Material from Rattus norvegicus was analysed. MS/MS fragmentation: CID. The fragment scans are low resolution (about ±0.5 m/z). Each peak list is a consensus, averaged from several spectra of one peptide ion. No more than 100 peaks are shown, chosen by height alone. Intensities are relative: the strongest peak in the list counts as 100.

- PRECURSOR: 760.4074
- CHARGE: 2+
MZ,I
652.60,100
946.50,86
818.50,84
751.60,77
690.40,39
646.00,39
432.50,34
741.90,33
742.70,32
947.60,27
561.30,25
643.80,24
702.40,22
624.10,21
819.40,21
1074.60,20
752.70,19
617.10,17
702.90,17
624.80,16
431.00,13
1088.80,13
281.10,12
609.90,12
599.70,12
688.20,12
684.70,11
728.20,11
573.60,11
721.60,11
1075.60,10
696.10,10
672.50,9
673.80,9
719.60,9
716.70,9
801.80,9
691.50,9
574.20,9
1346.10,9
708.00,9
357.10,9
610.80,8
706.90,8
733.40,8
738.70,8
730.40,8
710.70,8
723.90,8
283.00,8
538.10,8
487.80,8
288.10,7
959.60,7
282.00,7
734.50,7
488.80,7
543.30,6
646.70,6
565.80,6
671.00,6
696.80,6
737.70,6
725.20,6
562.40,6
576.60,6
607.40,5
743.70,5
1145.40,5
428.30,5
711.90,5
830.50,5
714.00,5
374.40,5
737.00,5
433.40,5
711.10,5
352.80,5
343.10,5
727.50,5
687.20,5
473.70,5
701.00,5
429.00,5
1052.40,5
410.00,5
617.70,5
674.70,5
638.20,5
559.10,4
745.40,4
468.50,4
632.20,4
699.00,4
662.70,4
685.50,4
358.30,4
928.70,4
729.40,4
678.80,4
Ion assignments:
y5 561.30
y6 +E 690.40
y7 +K 818.50
y8 +K 946.50
y9 +K 1074.60
y10^2 +A 573.60
y11^2 +S 617.10
y12^2 +A 652.60
b3 +SEA 288.10
b6 +SAK 574.20
b7 +K 702.40
b8 +K 830.50
b9 +E 959.60
y5-H2O 543.30
b4-H2O 357.10
b5-H2O 428.30
parent-H2O^2 751.60
y5 M+1 562.40
y6 M+1 691.50
y7 M+1 819.40
y8 M+1 947.60
y9 M+1 1075.60
Candidates:
#1 SEASAKKKEESVAR (prob. 0.99)
Molecular formula: C62H110N20O24
Monoisotopic mass: 1518.8002 Da
Intensity explained: 46%
Backbone bonds with an ion: 8 of 13
Protein's organism: Rattus norvegicus
Residues whose order the peaks leave open: S1-E2, E10-R14